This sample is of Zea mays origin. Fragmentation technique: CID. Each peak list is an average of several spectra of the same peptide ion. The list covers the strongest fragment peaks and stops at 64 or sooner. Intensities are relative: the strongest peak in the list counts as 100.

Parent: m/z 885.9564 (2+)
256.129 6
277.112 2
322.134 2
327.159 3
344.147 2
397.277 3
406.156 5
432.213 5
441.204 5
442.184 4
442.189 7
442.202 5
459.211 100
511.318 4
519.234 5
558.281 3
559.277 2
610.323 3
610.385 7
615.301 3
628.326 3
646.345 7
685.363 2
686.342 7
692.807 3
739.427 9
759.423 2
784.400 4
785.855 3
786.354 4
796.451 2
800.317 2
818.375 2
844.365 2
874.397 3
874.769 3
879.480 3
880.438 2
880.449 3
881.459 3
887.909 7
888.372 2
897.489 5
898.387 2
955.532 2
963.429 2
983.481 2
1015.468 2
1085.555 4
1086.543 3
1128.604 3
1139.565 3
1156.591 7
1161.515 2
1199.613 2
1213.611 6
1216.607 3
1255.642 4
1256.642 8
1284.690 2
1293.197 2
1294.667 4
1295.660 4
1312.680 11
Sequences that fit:
1. LALVNVEGTGMAGVPGTAN (confidence 0.99)
PTMs: none
Theoretical neutral mass: 1769.8982 Da
Order not fixed by the main ion series: L1-V4, G10-M11, P15-N19
Ions assigned: 459.21 = y5, 1312.68 = b14, 739.43 = b7, 610.39 = b6, 686.34 = y8, 442.19 = y5-NH3, 1156.59 = b12, 256.13 = internal PGT, 1213.61 = b13, 897.49 = b9, 441.20 = y5-H2O, 1295.66 = b14-NH3, 1294.67 = b14-H2O, 1085.56 = b11, 511.32 = b5, 327.16 = internal PGTA, 874.40 = y10, 558.28 = y6, 1128.60 = a12, 879.48 = b9-H2O, 1086.54 = b11 iso1, 1139.57 = b12-NH3, 615.30 = y7, 397.28 = b4, 796.45 = b8, 344.15 = y4-H2O, 1161.52 = y13, 1284.69 = a14, 559.28 = y6 iso1